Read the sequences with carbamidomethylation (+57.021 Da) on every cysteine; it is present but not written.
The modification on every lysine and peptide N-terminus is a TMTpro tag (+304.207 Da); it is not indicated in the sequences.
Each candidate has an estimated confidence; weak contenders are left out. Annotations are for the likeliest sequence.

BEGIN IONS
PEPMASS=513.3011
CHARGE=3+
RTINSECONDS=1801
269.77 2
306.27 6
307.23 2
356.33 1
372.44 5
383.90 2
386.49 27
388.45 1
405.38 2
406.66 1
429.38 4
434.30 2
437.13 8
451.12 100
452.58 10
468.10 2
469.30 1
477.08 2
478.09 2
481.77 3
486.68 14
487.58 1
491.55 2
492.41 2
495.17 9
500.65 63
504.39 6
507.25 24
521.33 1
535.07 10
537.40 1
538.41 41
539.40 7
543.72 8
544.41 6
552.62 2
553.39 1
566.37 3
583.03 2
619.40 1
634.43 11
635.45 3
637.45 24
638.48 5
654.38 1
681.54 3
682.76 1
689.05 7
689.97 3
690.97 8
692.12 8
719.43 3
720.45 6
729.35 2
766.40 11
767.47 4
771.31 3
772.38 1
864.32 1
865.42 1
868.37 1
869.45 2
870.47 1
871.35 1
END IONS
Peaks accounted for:
y2	538.41
y3	637.45
y4	766.40
y4²⁺	383.90
y5²⁺	452.58
b3	634.43
b4	771.31
b4²⁺	386.49
b5²⁺	451.12
b6²⁺	500.65
b7-H2O²⁺	535.07
prec-H2O³⁺	507.25
y2 isotope	539.40
b3 isotope	635.45
y3 isotope	638.48
y4 isotope	767.47
b4 isotope	772.38
Best hit: ESLHEVSK with an M+1 precursor
ID confidence: 85%
Could also be: FSSQFVSK 10%
Monoisotopic mass: 1535.8805 Da
Share of listed intensity explained: 69%
Backbone bonds with an ion: 4 of 7
Order not fixed by the main ion series: E1-L3, S7-K8

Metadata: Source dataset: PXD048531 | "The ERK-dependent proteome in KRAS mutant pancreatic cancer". Sampled organism(s): Homo sapiens. Urea lysis, reduction/alkylation, LysC/trypsin digestion, TMTpro 16-plex labelling, high-pH RP fractionation (24 proteome fractions; Fe-NTA then TiO2 phosphoenrichment), nanoLC C18 120 min on Orbitrap Fusion Lumos, SPS-MS3 for proteome, HCD MS2 for phosphoproteome. Sample details: material: cultured cells; health: pancreatic ductal adenocarcinoma (KRAS mutant); extract: total peptides (global proteome); multiplexed conditions: SCH772984 1 uM vs vehicle (DMSO), 1 h and 24 h; fraction: 16. For digestion, trypsin was used. Instrument = Orbitrap Fusion Lumos; fragmentation = CID. Expect fragment mass errors of up to 0.5 m/z.